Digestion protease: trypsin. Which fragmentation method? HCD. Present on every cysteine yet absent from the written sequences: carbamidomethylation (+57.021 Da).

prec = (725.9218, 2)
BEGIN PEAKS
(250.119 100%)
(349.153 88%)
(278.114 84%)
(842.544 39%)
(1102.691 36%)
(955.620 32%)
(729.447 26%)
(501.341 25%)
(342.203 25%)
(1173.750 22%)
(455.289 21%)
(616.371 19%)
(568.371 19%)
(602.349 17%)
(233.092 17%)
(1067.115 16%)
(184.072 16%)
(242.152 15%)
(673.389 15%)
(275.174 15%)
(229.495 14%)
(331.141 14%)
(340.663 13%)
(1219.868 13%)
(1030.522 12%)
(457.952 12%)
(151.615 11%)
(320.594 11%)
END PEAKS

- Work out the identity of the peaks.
  y2+ +QK = 275.174; y4+ +IL = 501.341; y5+ +D = 616.371; y6+ +I = 729.447; y7+ +I = 842.544; y8+ +L = 955.620; y9+ +F = 1102.691; b2+ +NY = 278.114; b3+ +A = 349.153; b3-H2O+ = 331.141; a2+ = 250.119; internal LQ = 242.152; internal IID = 342.203; internal LIID = 455.289

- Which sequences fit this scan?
    NYAFLIIDILQK | almost certain

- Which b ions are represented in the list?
  b2 and b3.